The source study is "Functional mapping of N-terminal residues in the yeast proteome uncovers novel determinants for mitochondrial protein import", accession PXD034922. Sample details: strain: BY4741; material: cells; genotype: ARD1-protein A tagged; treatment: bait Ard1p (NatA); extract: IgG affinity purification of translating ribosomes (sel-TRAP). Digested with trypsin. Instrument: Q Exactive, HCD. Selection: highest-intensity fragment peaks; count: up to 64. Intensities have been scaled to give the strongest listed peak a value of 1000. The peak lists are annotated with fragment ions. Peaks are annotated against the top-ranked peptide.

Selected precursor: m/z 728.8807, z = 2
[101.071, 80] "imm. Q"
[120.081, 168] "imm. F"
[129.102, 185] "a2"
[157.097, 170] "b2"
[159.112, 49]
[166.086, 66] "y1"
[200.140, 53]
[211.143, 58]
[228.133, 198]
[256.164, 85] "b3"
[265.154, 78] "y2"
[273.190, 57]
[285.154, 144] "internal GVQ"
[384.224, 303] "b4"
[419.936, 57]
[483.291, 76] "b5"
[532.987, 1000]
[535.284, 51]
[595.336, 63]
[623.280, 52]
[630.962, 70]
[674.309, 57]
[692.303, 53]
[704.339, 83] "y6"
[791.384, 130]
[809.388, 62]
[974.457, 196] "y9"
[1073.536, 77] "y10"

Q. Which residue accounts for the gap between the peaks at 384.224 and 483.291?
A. They sit 99.067 apart, and that matches valine (V) (residue mass 99.068).

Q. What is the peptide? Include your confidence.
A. VGVQVAAQHNTSVF
Confidence: 0.99
Other possibilities: none